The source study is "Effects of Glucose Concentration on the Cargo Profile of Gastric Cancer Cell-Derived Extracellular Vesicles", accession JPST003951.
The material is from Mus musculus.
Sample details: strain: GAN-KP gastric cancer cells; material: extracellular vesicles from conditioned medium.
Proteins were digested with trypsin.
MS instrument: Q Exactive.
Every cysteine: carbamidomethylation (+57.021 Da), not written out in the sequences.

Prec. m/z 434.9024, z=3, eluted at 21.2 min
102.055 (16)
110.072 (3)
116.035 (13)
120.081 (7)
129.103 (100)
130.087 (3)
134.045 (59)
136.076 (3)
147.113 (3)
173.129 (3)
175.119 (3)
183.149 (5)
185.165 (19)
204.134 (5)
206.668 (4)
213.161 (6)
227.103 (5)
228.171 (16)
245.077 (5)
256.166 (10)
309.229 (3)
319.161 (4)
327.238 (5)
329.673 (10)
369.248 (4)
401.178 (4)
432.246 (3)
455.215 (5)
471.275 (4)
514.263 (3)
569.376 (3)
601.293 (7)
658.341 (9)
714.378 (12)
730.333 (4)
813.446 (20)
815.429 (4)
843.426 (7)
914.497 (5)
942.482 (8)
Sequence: TVISEQEVLER
Conf.: about even
Precursor neutral mass: 1301.685 Da
Assignments: 102.055 immonium E | 173.129 a2 | 175.119 y1 | 658.341 b6